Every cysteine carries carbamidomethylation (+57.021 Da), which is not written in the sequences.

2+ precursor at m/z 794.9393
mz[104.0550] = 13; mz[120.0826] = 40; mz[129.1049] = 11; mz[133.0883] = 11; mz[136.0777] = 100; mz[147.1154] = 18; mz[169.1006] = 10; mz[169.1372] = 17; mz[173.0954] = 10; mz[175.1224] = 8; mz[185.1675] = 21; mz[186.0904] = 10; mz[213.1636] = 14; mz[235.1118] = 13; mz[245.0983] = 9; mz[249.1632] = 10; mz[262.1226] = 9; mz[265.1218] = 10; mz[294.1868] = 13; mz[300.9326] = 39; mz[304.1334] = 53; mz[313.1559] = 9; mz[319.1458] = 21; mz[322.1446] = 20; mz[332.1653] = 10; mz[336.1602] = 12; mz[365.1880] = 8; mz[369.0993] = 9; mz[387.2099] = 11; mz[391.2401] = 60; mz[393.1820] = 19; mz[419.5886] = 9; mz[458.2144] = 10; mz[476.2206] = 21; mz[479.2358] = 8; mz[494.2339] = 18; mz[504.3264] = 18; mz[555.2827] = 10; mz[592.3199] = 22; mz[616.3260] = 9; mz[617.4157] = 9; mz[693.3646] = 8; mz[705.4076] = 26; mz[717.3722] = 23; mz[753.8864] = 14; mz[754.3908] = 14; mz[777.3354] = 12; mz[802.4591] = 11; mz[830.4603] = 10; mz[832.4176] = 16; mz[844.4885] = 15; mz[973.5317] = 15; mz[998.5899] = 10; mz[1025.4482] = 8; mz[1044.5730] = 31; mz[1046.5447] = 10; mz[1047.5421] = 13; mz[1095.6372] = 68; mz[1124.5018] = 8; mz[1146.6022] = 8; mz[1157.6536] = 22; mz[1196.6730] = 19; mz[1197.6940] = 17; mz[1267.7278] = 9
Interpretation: GTYATPYAFLLPFK
Est. probability: 0.99
Also possible: none
Calculated monoisotopic mass: 1587.8337 Da; Cleavages seen: 9 of 13; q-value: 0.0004; Source protein: ATP synthase subunit a (atpB, A0A1D2LBR1); Residues the ladder does not order: G1-Y3, Y7-F9
What each peak is: immonium Y (136.08), y_9 (1095.64), y_3 (391.24), b_3-H2O (304.13), immonium F (120.08), internal PYAFLL (705.41), internal PYAFL (592.32), b_5-H2O (476.22), b_3 (322.14), y_10 (1196.67), b_4 (393.18), y_1 (147.12), b_5 (494.23), y_4 (504.33), y_2 (294.19), internal YA (235.11), internal TYA (336.16), y_1-H2O (129.10), internal TY (265.12), internal AT (173.10), internal PYA (332.17), y_8 (998.59), y_11 (1267.73), y_5 (617.42), a_4 (365.19), internal PYAF (479.24)

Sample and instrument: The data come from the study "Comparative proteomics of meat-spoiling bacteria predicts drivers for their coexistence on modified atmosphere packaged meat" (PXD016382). Conditions of this sample: material: bacterial cells; medium: meat simulation medium; time: exponential growth phase. The digest was prepared with trypsin. The fragmentation method was HCD, and the measurements were made on Q Exactive HF-X.